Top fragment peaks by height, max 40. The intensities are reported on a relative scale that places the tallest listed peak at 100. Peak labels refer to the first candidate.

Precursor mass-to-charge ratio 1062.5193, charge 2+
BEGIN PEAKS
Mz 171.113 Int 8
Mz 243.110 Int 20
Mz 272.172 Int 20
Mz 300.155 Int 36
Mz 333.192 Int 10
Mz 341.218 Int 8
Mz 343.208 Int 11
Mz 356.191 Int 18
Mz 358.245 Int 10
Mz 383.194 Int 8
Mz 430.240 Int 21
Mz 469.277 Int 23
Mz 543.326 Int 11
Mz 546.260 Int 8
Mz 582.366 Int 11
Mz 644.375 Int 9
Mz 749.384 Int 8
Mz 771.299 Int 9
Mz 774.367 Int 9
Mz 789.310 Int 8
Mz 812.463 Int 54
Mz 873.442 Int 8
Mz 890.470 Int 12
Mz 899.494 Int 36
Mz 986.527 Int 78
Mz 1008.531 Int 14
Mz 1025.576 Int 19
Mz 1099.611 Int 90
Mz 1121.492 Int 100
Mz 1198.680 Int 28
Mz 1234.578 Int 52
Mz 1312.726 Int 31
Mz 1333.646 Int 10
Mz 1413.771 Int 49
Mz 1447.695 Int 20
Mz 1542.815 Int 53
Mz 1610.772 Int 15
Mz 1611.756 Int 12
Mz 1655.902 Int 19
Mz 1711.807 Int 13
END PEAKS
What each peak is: 333.192 y2, 749.384 y6, 1121.492 y9, 1234.578 y10, 1333.646 y11, 1447.695 y12, 1610.772 y13, 1711.807 y14, 171.113 b2, 300.155 b3, 890.470 b8, 774.367 b7-NH3, 873.442 b8-NH3, 986.527 b9-NH3
Possible sequences:
* LGEITYNVLPC[Carbamidomethyl]DESTVWK (prob. 0.99)
Formula: C95H146N22O31S
Calculated monoisotopic mass: 2123.0245 Da
Error: -0.2 ppm
Backbone bonds with an ion: 10 of 17
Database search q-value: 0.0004
Source protein: Uncharacterized protein (EHO51_16765, A0A3G8MBS7)

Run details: The sample was sourced from Methylocystis hydrogenophila. Sample details: strain: SC2; material: cells. Protein cleavage by trypsin. The mass spectrometer was Q Exactive.